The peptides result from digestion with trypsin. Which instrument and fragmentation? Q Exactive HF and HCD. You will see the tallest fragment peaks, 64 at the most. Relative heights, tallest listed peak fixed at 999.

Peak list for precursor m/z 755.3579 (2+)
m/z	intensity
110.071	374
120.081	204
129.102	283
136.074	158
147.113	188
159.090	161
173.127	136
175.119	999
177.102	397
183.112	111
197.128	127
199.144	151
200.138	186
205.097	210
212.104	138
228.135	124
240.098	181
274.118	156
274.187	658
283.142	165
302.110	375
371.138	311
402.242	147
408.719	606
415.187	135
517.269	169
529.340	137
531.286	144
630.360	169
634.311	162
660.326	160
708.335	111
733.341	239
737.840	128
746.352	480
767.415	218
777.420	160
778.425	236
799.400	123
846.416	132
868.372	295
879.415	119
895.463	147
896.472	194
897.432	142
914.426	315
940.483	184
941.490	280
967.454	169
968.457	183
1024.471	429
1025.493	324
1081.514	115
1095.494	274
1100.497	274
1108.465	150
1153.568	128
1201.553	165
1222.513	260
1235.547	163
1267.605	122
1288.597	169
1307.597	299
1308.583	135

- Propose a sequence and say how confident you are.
  * GFSTWDREENIR [0.99]

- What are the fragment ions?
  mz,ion
175.119,y1
402.242,y3
531.286,y4
660.326,y5
408.719,y6²⁺
205.097,b2
1108.465,b9
1222.513,b10
799.400,y6-NH3
914.426,y7-NH3
1100.497,y8-NH3
1201.553,y9-NH3
1288.597,y10-NH3
274.118,b3-H2O
177.102,a2
746.352,precursor-H2O²⁺
120.081,immonium F
159.090,immonium W

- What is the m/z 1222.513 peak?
  Ion: b10. m/z: 1222.513. Corresponds to the first 10 residues (GFSTWDREEN), charge 1+.